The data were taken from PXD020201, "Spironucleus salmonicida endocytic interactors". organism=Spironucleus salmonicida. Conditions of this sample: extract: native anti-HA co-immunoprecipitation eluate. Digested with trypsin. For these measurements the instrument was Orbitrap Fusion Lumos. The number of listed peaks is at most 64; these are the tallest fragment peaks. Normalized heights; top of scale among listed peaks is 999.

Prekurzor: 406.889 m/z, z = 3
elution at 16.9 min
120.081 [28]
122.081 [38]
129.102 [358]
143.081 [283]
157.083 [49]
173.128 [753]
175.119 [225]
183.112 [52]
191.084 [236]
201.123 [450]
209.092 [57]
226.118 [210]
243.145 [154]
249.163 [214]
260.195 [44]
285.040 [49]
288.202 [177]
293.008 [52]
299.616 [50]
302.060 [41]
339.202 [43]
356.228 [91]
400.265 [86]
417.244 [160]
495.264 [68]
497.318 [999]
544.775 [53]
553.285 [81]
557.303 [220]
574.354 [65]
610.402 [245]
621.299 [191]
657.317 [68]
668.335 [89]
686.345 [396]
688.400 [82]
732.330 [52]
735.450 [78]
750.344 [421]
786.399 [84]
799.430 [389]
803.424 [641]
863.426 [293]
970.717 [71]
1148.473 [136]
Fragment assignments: y_1 +R (175.119) | y_2 +I (288.202) | y_3 +E (417.244) | y_5 +GM[Oxidation] (621.299) | y_6 +E (750.344) | y_7 +I (863.426) | y_9 2+ +NK (553.285) | b_3 +LNK (356.228) | y_5-CH4SO (557.303) | y_6-CH4SO (686.345) | y_6-H2O (732.330) | y_7-CH4SO (799.430) | y_9-NH3 2+ (544.775) | b_3-NH3 (339.202)
Matches:
1) LNKIEGM[Oxidation]EIR 99%
Explained intensity: 32% | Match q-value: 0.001 | Measured neutral mass: 1217.645 Da